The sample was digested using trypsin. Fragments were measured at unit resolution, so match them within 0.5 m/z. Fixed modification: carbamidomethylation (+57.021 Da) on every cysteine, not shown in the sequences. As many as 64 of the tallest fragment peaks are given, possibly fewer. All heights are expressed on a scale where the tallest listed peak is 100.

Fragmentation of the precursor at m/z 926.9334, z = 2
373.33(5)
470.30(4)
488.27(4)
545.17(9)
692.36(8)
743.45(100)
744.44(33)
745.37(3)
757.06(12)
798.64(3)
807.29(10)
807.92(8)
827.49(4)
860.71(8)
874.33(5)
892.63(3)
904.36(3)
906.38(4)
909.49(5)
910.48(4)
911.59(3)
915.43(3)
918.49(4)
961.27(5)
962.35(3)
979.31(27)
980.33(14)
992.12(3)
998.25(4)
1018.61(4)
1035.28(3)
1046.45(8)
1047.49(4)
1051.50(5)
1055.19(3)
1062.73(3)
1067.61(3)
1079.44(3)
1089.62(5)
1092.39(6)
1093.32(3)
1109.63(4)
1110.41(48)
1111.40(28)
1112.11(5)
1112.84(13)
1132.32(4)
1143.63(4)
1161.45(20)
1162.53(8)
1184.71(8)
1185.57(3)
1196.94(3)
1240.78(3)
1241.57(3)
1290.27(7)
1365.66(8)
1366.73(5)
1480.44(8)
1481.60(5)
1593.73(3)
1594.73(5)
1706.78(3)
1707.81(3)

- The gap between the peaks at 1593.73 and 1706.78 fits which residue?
  For a gap of 113.05, the match is leucine or isoleucine (L/I), with residue mass 113.08.

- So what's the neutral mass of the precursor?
  Neutral mass: 1851.852 Da; formula: (m/z − 1.00728) × 2.

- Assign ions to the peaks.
  y6 = 743.45, b10 = 1110.41, y6 13C = 744.44, b10 13C = 1111.40, b9 = 979.31, y10 = 1161.45, b9 13C = 980.33, y13 2+ = 757.06, b7 = 807.29, b5 = 545.17, b6 = 692.36, y9 = 1046.45, y12 = 1365.66, y10 13C = 1162.53, b13 = 1480.44, b10-H2O = 1092.39, y3 = 373.33, y12 13C = 1366.73, b13 13C = 1481.60, b9-H2O = 961.27, y7 = 874.33, y9 13C = 1047.49, y10-H2O = 1143.63, b4-H2O = 470.30, b4 = 488.27, b15 13C = 1707.81, b8-H2O = 904.36, b15 = 1706.78, b14 = 1593.73

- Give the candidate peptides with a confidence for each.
  (pyro)-QQTFGFDDGMPCILLK
Assignment confidence: 99%